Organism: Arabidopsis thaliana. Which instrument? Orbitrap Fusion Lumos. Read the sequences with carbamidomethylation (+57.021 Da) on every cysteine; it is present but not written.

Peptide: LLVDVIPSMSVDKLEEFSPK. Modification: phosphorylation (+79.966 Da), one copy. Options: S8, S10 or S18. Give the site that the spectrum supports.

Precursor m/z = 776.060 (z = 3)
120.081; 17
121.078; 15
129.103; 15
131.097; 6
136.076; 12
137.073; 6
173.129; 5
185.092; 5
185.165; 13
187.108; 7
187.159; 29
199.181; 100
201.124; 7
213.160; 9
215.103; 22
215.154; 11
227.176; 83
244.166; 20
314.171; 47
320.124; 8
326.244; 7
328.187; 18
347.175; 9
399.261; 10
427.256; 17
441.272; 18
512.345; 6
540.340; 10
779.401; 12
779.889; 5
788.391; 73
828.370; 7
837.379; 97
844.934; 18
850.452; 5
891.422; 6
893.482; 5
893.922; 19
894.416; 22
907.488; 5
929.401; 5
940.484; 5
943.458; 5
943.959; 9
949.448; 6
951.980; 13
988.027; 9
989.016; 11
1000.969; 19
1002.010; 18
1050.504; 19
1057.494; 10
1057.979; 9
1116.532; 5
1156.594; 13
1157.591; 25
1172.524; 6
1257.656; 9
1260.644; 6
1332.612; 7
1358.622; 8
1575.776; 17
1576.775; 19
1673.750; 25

Fits S18, not S10: y7 at 929.401, y8 at 1057.494 and y9 at 1172.524. Localization to S18 is in line with y8 at 1057.494, y9 at 1172.524 and y11 at 1358.622; localization to S8 is not. The location is S18: LLVDVIPSMSVDKLEEFS(+79.97)PK.

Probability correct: 0.99
Marked peaks:
* 120.081 = F immonium
* 129.103 = y1-H2O
* 185.092 = int PS
* 185.165 = int LV-CO
* 187.108 = int SV
* 199.181 = a2
* 213.160 = int LV
* 215.103 = int VD
* 227.176 = b2
* 244.166 = y2
* 314.171 = int VDV
* 326.244 = b3
* 328.187 = int LVD
* 427.256 = int LVDV
* 441.272 = b4
* 512.345 = a5
* 540.340 = b5
* 788.391 = y14-H3PO4++
* 828.370 = y14-H2O++
* 837.379 = y14++
* 844.934 = y15-H3PO4++
* 893.922 = y15++
* 894.416 = y15++ M+1
* 929.401 = y7
* 943.458 = y16++
* 943.959 = y16++ M+1
* 951.980 = y17-H3PO4++
* 1000.969 = y17++
* 1050.504 = y18++
* 1057.494 = y8
* 1172.524 = y9
* 1260.644 = y11-H3PO4
* 1358.622 = y11
* 1575.776 = y14-H3PO4
* 1576.775 = y14-H3PO4 M+1
* 1673.750 = y14